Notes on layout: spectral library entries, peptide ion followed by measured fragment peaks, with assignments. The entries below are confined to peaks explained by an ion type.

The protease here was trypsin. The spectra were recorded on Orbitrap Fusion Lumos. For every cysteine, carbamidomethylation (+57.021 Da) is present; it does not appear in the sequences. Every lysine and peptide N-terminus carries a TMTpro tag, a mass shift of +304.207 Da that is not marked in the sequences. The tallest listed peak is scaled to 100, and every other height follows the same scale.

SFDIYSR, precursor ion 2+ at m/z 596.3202
930.487=8 [b5]
902.491=3 [a5]
800.392=6 [y6]
767.424=30 [b4]
739.430=4 [a4]
654.341=75 [b3]
653.325=7 [y5]
636.295=5 [y5-NH3]
587.313=7 [prec-H2O++]
538.297=100 [y4]
521.268=3 [y4-NH3]
520.288=3 [y4-H2O]
511.318=2 [a2]
425.213=10 [y3]
408.187=11 [y3-NH3]
392.246=6 [b1]
376.186=2 [int FDI]
305.214=3 [tag ion]
277.154=2 [int IY]
262.150=6 [y2]
251.103=2 [int YS]
249.159=2 [int IY-CO]
245.124=12 [y2-NH3]
244.140=2 [y2-H2O]
223.107=2 [int YS-CO]
175.119=23 [y1]
158.092=5 [y1-NH3]
136.075=17 [Imm-Y]
Certainty: 0.99

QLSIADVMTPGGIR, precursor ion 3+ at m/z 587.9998
1031.605=4 [b7]
1016.516=19 [y10]
998.501=2 [y10-H2O]
945.480=28 [y9]
932.535=57 [b6]
927.469=2 [y9-H2O]
830.453=20 [y8]
817.509=9 [b5]
812.444=3 [y8-H2O]
746.471=20 [b4]
731.385=75 [y7]
728.461=7 [b4-H2O]
718.479=7 [a4]
713.376=11 [y7-H2O]
633.388=100 [b3]
615.377=68 [b3-H2O]
605.395=7 [a3]
600.345=46 [y6]
583.314=5 [y6-NH3]
546.356=45 [b2]
518.363=5 [a2]
499.297=80 [y5]
482.270=23 [y5-NH3]
433.272=57 [b1]
405.278=4 [a1]
402.245=13 [y4]
325.187=4 [int PGGI]
305.214=5 [tag ion]
300.155=9 [int IAD]
286.139=4 [int ADV]
250.153=11 [y5++]
212.103=4 [int PGG]
201.123=4 [int LS]
175.119=10 [y1]
173.128=5 [int LS-CO]
Certainty: 0.99

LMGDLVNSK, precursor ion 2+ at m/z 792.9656
1167.631=55 [y8]
1134.611=17 [b8]
1047.587=38 [b7]
1036.595=29 [y7]
979.575=10 [y6]
933.538=62 [b6]
905.545=15 [a6]
864.546=39 [y5]
834.468=49 [b5]
783.960=16 [prec-H2O++]
751.462=35 [y4]
721.387=92 [b4]
652.394=100 [y3]
635.371=12 [y3-NH3]
549.339=44 [b2]
538.350=42 [y2]
521.339=8 [a2]
451.319=68 [y1]
418.298=91 [b1]
390.302=29 [a1]
305.214=45 [tag ion]
Certainty: 0.99

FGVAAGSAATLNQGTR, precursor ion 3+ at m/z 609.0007
1146.582=2 [y12]
1128.576=2 [y12-H2O]
1119.613=2 [b10-H2O]
1075.549=12 [y11]
1058.536=5 [y11-H2O isotope]
1057.537=4 [y11-H2O]
1019.529=7 [y10 isotope]
1018.530=6 [y10]
1000.511=2 [y10-H2O]
965.535=3 [b8]
931.496=14 [y9]
913.483=4 [y9-H2O]
894.498=7 [b7]
876.488=18 [b7-H2O]
860.456=48 [y8]
842.447=8 [y8-H2O]
807.467=15 [b6]
789.420=51 [y7]
772.392=2 [y7-NH3]
750.446=20 [b5]
688.372=30 [y6]
679.409=100 [b4]
671.350=3 [y6-NH3]
651.413=2 [a4]
580.377=14 [a3]
575.289=45 [y5]
558.262=6 [y5-NH3]
509.303=40 [b2]
461.246=9 [y4]
452.283=13 [b1]
333.187=9 [y3]
316.162=2 [y3-NH3]
305.214=4 [tag ion]
276.167=2 [y2]
259.139=2 [y2-NH3]
244.128=2 [int AAT]
243.108=2 [int NQ]
226.119=2 [int AAT-H2O]
216.097=4 [int AGS]
200.103=3 [int AAG]
198.087=14 [int AGS-H2O]
175.119=7 [y1]
143.081=5 [int AA]
Certainty: 0.99